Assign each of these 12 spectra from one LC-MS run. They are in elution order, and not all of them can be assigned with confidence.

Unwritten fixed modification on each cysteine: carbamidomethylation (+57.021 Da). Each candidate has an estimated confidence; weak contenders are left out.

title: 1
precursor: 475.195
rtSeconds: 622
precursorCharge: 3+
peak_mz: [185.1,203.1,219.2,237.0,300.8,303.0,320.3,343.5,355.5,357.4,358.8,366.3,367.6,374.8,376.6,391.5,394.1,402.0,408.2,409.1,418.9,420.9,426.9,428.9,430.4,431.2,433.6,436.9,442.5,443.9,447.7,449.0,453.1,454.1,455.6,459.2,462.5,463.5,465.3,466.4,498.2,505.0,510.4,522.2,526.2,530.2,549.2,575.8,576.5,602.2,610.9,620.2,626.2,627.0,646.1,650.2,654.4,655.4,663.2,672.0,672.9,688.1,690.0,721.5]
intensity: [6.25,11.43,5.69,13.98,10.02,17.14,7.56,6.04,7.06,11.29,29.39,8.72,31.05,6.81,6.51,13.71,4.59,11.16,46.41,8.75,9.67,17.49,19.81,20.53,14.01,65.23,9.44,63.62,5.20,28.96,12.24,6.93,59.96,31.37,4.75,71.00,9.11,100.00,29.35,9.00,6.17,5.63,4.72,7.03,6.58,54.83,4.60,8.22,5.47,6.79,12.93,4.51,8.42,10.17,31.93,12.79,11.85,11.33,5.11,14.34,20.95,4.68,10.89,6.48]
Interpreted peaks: none made
Likeliest peptide: unknown
Neutral mass: 1422.563 Da

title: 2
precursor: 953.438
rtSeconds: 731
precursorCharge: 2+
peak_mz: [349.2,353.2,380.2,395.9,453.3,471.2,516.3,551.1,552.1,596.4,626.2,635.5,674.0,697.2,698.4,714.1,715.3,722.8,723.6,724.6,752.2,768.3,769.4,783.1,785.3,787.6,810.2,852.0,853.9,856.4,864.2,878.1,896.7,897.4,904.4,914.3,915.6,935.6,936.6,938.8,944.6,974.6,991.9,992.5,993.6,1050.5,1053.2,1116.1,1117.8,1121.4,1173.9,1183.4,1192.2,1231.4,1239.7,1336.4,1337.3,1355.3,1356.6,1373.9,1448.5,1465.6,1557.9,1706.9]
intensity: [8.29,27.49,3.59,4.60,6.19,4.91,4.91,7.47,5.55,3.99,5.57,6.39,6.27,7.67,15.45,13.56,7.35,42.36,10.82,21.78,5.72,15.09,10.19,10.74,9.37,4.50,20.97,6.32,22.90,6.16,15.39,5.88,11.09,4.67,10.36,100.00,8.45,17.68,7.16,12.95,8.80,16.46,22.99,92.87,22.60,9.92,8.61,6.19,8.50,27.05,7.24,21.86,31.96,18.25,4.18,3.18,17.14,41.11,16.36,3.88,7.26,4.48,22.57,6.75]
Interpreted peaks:
349.2	y3
551.1	y5
722.8	y7
992.5	y10
1121.4	y11
1192.2	y12
1336.4	y14
1465.6	y15
853.9	y18++
714.1	b8
785.3	b9
914.3	b10
1183.4	b13
1355.3	b15
878.1	y9-NH3
1231.4	y13-H2O
1448.5	y15-NH3
697.2	b8-NH3
768.3	b9-NH3
897.4	b10-NH3
1050.5	b12-H2O
1337.3	b15-H2O
944.6	precursor-H2O++
715.3	b8 M+1
993.6	y10 M+1
Likeliest peptide: AKAGLESGAEPGDGDSDTTK
Confidence: fairly high, 90%
PTMs: none | Calculated monoisotopic mass: 1904.8599 Da | Explained intensity: 58% | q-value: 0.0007 | Protein's organism: Homo sapiens | Neutral mass: 1904.861 Da | Order taken from the database: A1-K2, A3-L5, S7-G8, P11-D13, G14-D15, S16-D17, T18-K20

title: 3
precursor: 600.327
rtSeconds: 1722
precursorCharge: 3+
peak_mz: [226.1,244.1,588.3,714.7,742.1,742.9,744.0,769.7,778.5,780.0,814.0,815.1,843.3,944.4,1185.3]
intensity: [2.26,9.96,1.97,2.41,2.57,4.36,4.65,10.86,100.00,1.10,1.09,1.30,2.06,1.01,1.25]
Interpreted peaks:
244.1	y2
714.7	y13++
778.5	b14++
769.7	b14-H2O++ or y14-H2O++
Likeliest peptide: (+42.01)-SLKLQASNVTNKNDPK
Confidence: very low, 35%
Other candidates: SLK(+42.01)LQASNVTNKNDPK (very low, 10%)
Neutral mass: 1797.959 Da

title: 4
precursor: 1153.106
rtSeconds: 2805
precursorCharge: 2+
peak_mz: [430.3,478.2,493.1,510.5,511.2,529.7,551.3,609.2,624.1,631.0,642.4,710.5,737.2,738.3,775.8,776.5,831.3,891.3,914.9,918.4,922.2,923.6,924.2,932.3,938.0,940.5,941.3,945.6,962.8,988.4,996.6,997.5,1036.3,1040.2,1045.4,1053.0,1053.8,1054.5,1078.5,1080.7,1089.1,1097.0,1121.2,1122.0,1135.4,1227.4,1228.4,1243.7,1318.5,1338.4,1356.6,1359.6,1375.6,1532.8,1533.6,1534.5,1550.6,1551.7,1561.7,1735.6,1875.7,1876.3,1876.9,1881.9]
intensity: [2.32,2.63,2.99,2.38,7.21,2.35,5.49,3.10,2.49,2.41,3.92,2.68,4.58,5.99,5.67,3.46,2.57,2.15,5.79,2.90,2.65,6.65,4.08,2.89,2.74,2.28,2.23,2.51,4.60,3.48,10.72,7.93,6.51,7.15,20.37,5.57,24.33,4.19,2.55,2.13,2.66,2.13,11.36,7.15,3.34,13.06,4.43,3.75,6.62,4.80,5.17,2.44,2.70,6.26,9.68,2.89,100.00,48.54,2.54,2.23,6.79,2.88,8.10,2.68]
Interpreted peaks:
1227.4	y11
1356.6	y12
1550.6	y14
775.8	y14++
996.6	y18++
1053.0	y19++
1078.5	b10
1561.7	b14
1875.7	b17
1338.4	y12-H2O
624.1	b6-H2O
737.2	b7-H2O
738.3	b7-NH3
932.3	b9-NH3
1533.6	y14-NH3 or a14
1228.4	y11 M+1
1551.7	y14 M+1
Likeliest peptide: LSLEQALPPEPKEENAEPVSK
Confidence: high, 99%
PTMs: none | Calculated monoisotopic mass: 2304.1849 Da | Explained intensity: 51% | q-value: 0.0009 | Protein's organism: Homo sapiens | Neutral mass: 2304.197 Da | Order taken from the database: L1-S2, E4-L7, P11-E14, N15-E17, P18-K21

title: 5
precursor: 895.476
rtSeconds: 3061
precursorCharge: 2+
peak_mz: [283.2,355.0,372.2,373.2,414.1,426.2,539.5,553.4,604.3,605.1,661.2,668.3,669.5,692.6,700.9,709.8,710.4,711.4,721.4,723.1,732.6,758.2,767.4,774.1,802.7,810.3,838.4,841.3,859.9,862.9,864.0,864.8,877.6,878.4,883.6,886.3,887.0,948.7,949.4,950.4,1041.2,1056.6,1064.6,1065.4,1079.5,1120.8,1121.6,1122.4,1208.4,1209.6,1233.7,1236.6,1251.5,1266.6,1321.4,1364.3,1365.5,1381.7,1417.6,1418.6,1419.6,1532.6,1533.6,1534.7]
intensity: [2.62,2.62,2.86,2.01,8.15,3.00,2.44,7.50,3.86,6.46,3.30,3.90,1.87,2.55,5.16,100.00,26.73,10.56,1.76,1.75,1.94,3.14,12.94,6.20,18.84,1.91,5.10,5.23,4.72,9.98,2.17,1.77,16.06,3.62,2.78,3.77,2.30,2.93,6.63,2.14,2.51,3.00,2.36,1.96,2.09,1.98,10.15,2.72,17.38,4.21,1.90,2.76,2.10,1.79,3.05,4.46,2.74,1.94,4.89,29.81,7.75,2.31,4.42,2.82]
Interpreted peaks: none made
Likeliest peptide: unassigned
Neutral mass: 1788.937 Da

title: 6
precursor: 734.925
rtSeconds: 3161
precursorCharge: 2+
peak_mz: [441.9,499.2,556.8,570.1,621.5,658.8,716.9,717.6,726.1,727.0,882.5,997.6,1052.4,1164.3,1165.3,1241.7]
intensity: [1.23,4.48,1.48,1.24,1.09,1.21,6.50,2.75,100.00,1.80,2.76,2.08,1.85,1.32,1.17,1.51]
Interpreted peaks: none made
Likeliest peptide: unknown
Neutral mass: 1467.835 Da

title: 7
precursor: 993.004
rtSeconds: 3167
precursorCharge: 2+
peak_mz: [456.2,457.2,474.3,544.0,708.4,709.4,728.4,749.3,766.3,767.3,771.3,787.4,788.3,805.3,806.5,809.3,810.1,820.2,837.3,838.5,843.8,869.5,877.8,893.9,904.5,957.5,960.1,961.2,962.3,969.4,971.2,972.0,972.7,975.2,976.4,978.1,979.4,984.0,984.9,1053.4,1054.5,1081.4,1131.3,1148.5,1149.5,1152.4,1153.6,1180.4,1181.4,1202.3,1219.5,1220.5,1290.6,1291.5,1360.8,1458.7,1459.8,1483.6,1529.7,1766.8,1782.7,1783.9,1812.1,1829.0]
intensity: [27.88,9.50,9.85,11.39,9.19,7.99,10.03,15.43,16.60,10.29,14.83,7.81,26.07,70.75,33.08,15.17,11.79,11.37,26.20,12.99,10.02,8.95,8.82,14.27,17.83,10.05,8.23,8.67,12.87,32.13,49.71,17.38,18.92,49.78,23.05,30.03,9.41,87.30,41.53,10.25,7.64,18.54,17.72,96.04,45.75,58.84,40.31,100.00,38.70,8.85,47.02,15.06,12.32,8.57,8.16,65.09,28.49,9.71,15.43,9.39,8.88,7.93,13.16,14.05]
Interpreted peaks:
474.3	y5
708.4	y7
805.3	y8
904.5	y9
1148.5	y11
1219.5	y12
1290.6	y13
1458.7	y15
1529.7	y16
893.9	y18++
456.2	b4
766.3	b8
837.3	b9
1081.4	b11
1180.4	b12
787.4	y8-H2O
788.3	y8-NH3
749.3	b8-NH3
820.2	b9-NH3
809.3	a9
984.0	precursor-H2O++
457.2	b4 M+1
767.3	b8 M+1
806.5	y8 M+1
838.5	b9 M+1
1149.5	y11 M+1
1181.4	b12 M+1
1220.5	y12 M+1
1291.5	y13 M+1
1459.8	y15 M+1
Likeliest peptide: (-17.03)-QSTRAPAAAPFVPFSGGGQR
Confidence: high, 99%
PTMs: cyclisation to pyroglutamate on the N-terminus | Calculated monoisotopic mass: 1983.9915 Da | Explained intensity: 60% | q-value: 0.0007 | Protein's organism: Homo sapiens | Neutral mass: 1983.993 Da | Order taken from the database: Q1-S2, T3-R4, P6-A7, P10-F11, F14-S15, G16-R20

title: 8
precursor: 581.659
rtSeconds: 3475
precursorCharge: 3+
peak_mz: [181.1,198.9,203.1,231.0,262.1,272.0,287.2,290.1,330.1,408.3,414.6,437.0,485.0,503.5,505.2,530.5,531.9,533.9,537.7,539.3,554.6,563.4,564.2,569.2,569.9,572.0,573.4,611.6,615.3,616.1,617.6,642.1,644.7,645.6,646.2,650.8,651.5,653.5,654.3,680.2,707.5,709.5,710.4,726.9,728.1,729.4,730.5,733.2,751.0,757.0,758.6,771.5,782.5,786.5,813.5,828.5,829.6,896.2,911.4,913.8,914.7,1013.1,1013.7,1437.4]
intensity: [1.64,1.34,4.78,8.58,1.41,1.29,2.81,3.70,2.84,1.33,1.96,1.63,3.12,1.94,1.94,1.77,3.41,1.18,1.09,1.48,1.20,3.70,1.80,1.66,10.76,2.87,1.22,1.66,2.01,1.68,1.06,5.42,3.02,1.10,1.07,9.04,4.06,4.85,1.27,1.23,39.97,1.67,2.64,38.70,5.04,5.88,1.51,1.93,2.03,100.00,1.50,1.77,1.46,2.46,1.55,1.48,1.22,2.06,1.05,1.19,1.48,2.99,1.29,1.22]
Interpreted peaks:
650.8	y11++
707.5	y12++
757.0	y13++
231.0	b2
330.1	b3
572.0	b10++
642.1	y11-H2O++
203.1	a2
Likeliest peptide: TEVIQLEDTLAQVRK
Confidence: fairly high, 90%
PTMs: none | Calculated monoisotopic mass: 1741.9574 Da | Explained intensity: 52% | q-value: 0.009 | Neutral mass: 1741.955 Da | Order taken from the database: T1-E2, Q5-L10, A11-K15

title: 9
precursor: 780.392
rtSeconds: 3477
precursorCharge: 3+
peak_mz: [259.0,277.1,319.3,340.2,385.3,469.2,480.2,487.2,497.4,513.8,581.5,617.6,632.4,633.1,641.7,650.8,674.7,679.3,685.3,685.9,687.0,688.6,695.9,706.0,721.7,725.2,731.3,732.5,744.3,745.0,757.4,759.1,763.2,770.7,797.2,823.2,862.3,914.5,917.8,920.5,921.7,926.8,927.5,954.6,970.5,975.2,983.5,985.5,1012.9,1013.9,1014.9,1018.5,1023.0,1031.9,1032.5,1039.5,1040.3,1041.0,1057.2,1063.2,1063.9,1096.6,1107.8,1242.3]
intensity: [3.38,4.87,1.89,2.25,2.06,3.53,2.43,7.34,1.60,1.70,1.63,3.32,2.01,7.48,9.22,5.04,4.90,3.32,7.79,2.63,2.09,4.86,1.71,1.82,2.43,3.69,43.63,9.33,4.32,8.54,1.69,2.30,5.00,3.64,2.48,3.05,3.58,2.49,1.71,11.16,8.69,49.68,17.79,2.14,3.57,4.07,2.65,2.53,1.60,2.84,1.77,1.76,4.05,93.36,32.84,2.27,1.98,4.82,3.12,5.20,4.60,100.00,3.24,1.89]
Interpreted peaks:
277.1	y2
487.2	y4
745.0	y6
970.5	y8
685.3	b14++
926.8	b18++
1031.9	b20++
1096.6	b21++
731.3	b21+++
259.0	y2-H2O
469.2	y4-H2O
1039.5	y9-H2O
Likeliest peptide: AGAAGKDLLNELESPKEEPIEE
Confidence: fairly high, 90%
PTMs: none | Calculated monoisotopic mass: 2338.1540 Da | Explained intensity: 59% | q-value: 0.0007 | Protein's organism: Homo sapiens | Neutral mass: 2338.154 Da | Order taken from the database: A1-S14, P15-K16, P19-I20

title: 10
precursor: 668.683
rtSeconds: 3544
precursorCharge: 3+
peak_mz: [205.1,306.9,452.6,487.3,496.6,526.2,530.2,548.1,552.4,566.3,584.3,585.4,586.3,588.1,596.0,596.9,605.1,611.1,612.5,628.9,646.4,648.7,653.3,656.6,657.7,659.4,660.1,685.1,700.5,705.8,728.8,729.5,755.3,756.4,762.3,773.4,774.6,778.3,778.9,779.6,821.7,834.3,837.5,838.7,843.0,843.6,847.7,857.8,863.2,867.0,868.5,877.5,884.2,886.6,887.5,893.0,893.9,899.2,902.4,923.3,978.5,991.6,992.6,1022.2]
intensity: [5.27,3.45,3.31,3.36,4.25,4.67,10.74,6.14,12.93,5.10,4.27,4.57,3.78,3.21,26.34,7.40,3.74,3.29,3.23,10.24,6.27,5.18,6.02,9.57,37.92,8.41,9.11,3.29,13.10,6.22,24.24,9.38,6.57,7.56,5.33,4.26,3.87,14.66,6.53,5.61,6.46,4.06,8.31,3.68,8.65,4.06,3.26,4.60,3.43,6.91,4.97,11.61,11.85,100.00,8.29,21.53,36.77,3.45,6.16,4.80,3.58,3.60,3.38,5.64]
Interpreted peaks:
487.3	y5
700.5	y14++
728.8	y15++
778.3	y16++
843.0	y17++
886.6	y18++
548.1	b5
605.1	b6
660.1	b13++
530.2	b5-H2O
205.1	a2
Likeliest peptide: TMSEVGGSVEDLIAKGPVSK
Confidence: fairly high, 90%
PTMs: none | Calculated monoisotopic mass: 2003.0245 Da | Explained intensity: 33% | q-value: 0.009 | Protein's organism: Homo sapiens | Neutral mass: 2003.027 Da | Order taken from the database: T1-M2, G7-I13, A14-K15, G16-K20

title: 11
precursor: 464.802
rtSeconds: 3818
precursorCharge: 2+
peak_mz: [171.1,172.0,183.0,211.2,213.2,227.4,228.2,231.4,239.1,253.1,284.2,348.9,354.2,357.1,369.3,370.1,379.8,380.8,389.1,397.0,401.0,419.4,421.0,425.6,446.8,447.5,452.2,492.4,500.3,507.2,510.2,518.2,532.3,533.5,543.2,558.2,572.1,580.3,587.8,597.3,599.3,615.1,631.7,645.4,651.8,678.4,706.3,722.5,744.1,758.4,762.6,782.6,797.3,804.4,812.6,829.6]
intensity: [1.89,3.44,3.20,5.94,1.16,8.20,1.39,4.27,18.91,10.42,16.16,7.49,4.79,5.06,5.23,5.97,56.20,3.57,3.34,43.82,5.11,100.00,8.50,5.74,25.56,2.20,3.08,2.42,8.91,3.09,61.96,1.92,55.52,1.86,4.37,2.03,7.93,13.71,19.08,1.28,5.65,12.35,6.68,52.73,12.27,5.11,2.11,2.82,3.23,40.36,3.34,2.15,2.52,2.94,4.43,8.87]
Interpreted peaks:
419.4	y3
532.3	y4
645.4	y5
758.4	y6
379.8	y6++
829.6	y7
171.1	b2
284.2	b3
397.0	b4
510.2	b5
492.4	b5-H2O
369.3	a4
533.5	y4 M+1
Likeliest peptide: VAIIIPFR
Confidence: low, 45%
Other candidates: VAILIPFR (low, 45%)
Neutral mass: 927.589 Da

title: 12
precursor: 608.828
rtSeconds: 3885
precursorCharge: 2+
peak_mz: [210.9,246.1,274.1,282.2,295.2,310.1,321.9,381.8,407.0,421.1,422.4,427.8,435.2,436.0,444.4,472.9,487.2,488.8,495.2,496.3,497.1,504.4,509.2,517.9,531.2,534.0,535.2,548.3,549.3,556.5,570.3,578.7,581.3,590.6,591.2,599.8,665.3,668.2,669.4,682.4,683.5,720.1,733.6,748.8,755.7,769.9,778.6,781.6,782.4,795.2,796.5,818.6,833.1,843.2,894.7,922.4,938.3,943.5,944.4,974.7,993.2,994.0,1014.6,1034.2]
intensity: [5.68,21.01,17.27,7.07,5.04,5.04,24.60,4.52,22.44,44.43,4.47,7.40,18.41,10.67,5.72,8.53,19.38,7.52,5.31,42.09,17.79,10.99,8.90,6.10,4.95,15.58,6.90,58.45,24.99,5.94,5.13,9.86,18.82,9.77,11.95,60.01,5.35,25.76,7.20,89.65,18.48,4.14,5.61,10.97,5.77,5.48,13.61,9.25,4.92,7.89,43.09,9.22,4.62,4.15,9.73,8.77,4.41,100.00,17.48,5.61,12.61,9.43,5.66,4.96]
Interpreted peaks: none made
Likeliest peptide: unidentified
Neutral mass: 1215.641 Da

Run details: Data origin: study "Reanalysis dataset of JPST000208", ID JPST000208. The analysed material came from Homo sapiens. Sample conditions: material: cultured cells; health: colorectal cancer; mixed cell lines: SW480 (non-metastatic) and SW620 (metastatic). The proteins had been digested by trypsin. Instrument used: LTQ Orbitrap Velos. Low-resolution MS/MS; allow 0.5 m/z on fragment masses.